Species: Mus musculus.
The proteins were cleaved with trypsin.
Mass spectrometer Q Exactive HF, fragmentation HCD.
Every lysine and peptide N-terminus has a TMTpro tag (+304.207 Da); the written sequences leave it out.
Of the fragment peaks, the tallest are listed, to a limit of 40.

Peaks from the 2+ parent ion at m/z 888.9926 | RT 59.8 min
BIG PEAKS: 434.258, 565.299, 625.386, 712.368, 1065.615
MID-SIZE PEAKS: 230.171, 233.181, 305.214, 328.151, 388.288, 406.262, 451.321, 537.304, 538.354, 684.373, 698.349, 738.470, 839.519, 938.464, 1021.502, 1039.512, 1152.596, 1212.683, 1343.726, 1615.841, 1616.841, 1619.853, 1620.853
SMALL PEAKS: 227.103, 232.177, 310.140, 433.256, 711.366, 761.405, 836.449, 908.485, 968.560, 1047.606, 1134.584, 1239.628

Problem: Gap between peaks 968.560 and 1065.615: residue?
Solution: A residue mass of 97.053, that of proline (P), matches the observed gap of 97.055.

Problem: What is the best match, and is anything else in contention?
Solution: EMFPETLSSK
Reliability: 99%

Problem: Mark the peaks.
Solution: internal PE at 227.10 | cleaved tag at 305.21 | internal PET-H2O at 310.14 | internal PET at 328.15 | a1 at 406.26 | b1 at 434.26 | y1 at 451.32 | a2 at 537.30 | y2 at 538.35 | b2 at 565.30 | y3 at 625.39 | a3 at 684.37 | b3 at 712.37 | y4 at 738.47 | y5 at 839.52 | b5 at 938.46 | y6 at 968.56 | b6-H2O at 1021.50 | b6 at 1039.51 | y7-H2O at 1047.61 | y7 at 1065.62 | b7-H2O at 1134.58 | b7 at 1152.60 | y8 at 1212.68 | b8 at 1239.63 | y9 at 1343.73

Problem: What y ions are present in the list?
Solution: y1, y2, y3, y4, y5, y6, y7, y8 and y9.

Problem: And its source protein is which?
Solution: ATP-binding cassette sub-family C member 9 (Abcc9, P70170), residues 334 to 343.